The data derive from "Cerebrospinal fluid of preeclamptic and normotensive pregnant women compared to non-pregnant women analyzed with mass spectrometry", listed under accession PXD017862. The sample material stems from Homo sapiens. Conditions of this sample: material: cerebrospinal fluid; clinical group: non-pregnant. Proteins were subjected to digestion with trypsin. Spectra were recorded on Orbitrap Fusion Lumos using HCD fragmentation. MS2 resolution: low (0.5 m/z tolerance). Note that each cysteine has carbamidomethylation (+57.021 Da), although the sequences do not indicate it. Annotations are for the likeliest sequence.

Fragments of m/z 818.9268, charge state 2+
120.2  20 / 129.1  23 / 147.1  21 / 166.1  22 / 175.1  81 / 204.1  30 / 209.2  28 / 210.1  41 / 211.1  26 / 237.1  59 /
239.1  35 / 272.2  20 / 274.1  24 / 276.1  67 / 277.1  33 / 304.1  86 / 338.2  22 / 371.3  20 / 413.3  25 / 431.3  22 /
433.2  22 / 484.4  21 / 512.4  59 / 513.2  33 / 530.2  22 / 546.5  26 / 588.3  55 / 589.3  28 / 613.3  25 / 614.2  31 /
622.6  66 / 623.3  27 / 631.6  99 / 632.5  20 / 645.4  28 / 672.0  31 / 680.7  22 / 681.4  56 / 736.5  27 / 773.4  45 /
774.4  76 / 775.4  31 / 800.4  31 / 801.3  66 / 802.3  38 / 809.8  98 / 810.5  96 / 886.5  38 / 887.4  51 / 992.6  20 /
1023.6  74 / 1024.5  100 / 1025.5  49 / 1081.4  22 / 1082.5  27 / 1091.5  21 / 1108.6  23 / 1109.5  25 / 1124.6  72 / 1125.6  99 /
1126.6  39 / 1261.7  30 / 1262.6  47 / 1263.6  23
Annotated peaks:
mz,ion
175.1,y1+ +R
304.1,y2+ +E
433.2,y3+ +E
645.4,y5+ +VI
774.4,y6+ +Q[+0.9840]
887.4,y7+ +L
1024.5,y8+ +H
1125.6,y9+ +T
1262.6,y10+ +H
681.4,y11++ +V
276.1,b2+ +FQ
512.4,b4+ +VH
613.3,b5+ +T
992.6,b8+ +HLQ[+0.9840]
1091.5,b9+ +V
1108.6,y9-NH3+
736.5,y12-H2O++
809.8,p-H2O++
775.4,y6+ iso1
1025.5,y8+ iso1
1126.6,y9+ iso1
1263.6,y10+ iso1
Interpretation: FQVHTHLQ[+0.9840]VIEER [0.85]; alternatively FQ[+0.9840]VHTHLQVIEER [0.05]
Formula: C73H113N21O22
Matched intensity: 43%
Bond coverage: 11 of 12
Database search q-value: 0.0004
Protein: Amyloid beta precursor like protein 1 (APLP1, P51693)
Location: 447-459
Measured neutral mass: 1635.839 Da